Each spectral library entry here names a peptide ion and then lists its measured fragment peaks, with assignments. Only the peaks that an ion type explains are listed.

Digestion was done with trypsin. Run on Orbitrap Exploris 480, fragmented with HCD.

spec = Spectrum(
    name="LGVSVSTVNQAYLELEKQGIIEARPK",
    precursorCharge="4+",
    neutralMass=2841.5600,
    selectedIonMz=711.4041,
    mz_array=np.array([129.103, 136.076, 171.114, 244.131, 244.168, 270.182, 339.206, 357.220, 471.307, 600.350, 691.414, 713.439, 725.427, 755.939, 812.487, 883.542, 894.015, 894.513, 929.529, 930.029, 993.560, 1011.595, 1050.583, 1056.579, 1100.114, 1150.649, 1194.156, 1194.656]),
    intensity_array=np.array([93.0, 48.2, 23.4, 17.0, 13.5, 15.4, 35.2, 20.8, 26.0, 39.5, 19.8, 49.2, 15.8, 73.2, 47.4, 27.7, 69.3, 100.0, 44.0, 91.5, 19.9, 26.5, 59.9, 14.8, 17.3, 21.3, 27.4, 47.0]),
    assignment=["y1-H2O", "imm Y", "b2", "internal GVS", "y2", "b3", "b4-H2O", "y6++", "y4", "y5", "y12++", "y6", "b8-H2O", "y13++", "y14++", "y8", "y15++", "y15++ 13C", "y16++", "y16++ 13C", "y17++", "y9", "y18++", "b11", "y19++", "y20++", "y21++", "y21++ 13C"]
)
Confidence: 99%

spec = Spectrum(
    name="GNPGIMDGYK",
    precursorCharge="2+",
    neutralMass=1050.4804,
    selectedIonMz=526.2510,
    mz_array=np.array([127.087, 129.103, 130.087, 136.076, 143.119, 144.077, 147.114, 155.046, 155.082, 171.114, 172.073, 252.099, 268.166, 304.099, 309.121, 310.177, 326.146, 367.200, 399.209, 422.205, 431.713, 440.718, 467.163, 482.226, 514.236, 517.739, 571.257, 613.267, 726.351, 765.361, 783.375, 862.416, 880.428]),
    intensity_array=np.array([2.1, 6.4, 4.3, 3.2, 2.8, 1.9, 9.5, 14.9, 12.4, 1.4, 15.7, 5.3, 6.2, 1.5, 11.2, 1.9, 2.0, 15.7, 1.9, 1.9, 1.2, 100.0, 1.3, 9.5, 8.7, 3.1, 1.6, 29.4, 15.3, 1.1, 50.2, 2.2, 39.7]),
    assignment=["internal PG-CO", "y1-H2O", "y1-NH3", "imm Y", "internal GI-CO", "a2", "y1", "b2-NH3", "internal PG", "internal GI", "b2", "b3-NH3", "internal PGI", "internal MDG", "b4-NH3", "y2", "b4", "y3", "internal PGIM", "b5-NH3", "y8-H2O++", "y8++", "internal MDGY", "y4", "internal PGIMD", "precursor-NH3++", "internal PGIMDG", "y5", "y6", "y7-H2O", "y7", "y8-H2O", "y8"]
)
Confidence: 99%

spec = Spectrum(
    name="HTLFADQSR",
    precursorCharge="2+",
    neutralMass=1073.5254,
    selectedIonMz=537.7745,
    mz_array=np.array([110.072, 175.120, 187.145, 211.120, 215.140, 216.099, 221.104, 239.115, 331.125, 334.189, 390.212, 505.235, 528.767, 576.276, 667.317, 685.329, 723.347, 836.430, 919.462, 937.479]),
    intensity_array=np.array([100.0, 7.0, 2.6, 5.0, 2.1, 2.1, 6.9, 48.2, 2.9, 2.2, 18.5, 3.6, 54.3, 8.7, 2.8, 2.1, 25.5, 45.8, 3.0, 37.7]),
    assignment=["imm H", "y1", "internal TL-CO", "a2", "internal TL", "internal QS", "b2-H2O", "b2", "internal DQS", "b3-H2O", "y3", "y4", "precursor-H2O++", "y5", "b6-H2O", "b6", "y6", "y7", "y8-H2O", "y8"]
)
Confidence: 99%